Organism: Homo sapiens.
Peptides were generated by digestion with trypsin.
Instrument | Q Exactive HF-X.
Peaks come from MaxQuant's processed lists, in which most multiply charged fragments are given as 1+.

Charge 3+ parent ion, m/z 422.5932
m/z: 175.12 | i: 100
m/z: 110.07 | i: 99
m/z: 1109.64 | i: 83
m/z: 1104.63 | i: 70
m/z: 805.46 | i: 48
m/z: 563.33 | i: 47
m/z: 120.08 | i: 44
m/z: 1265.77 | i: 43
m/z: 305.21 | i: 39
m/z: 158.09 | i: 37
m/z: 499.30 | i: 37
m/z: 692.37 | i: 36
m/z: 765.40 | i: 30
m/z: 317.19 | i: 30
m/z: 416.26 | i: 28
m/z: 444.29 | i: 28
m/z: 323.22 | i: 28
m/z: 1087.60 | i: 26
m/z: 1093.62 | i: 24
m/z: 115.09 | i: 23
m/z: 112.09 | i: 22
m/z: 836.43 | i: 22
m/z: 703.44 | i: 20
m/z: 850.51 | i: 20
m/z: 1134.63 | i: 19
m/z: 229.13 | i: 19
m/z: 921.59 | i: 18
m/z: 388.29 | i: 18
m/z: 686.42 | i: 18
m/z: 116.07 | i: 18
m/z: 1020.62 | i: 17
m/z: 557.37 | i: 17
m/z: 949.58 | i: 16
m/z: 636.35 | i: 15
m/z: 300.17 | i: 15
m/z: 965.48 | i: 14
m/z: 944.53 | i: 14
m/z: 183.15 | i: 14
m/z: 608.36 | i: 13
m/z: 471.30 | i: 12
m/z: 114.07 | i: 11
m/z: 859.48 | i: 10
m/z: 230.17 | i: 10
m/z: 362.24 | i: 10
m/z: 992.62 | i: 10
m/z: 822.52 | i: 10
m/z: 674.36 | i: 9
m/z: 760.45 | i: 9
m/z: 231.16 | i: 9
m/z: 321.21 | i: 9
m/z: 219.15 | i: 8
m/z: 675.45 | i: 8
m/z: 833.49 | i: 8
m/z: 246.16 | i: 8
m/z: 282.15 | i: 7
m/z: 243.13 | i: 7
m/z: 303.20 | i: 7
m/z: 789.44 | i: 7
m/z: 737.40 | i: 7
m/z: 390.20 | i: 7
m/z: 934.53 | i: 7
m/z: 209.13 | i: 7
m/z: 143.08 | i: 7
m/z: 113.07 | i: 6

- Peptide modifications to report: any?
  Yes. To be listed: a TMTpro tag on the N-terminus.

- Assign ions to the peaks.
  175.12 (y1), 246.16 (y2), 317.19 (y3), 416.26 (y4), 563.33 (y5), 692.37 (y6), 805.46 (y7), 231.16 (b1++), 703.44 (b3), 850.51 (b4), 949.58 (b5), 1020.62 (b6), 158.09 (y1-NH3), 229.13 (y2-NH3), 300.17 (y3-NH3), 674.36 (y6-H2O), 557.37 (b2-NH3), 686.42 (b3-NH3), 833.49 (b4-NH3), 675.45 (a3), 822.52 (a4), 921.59 (a5), 992.62 (a6), 1265.77 (parent), 390.20 (int LEF), 112.09 (imm R-NH3), 120.08 (imm F), 305.21 (cleaved tag)

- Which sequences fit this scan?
  (+304.21)-RLEFVAAR
Confidence: 99%
Also possible: nothing close

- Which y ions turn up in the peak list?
  y1, y2, y3, y4, y5, y6 and y7.

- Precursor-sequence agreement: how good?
  That is an error of +0.1 ppm, since the calculated m/z is 422.5932.

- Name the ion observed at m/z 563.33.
  For m/z 563.33, the assignment is y5: the last 5 residues (FVAAR), charge 1+.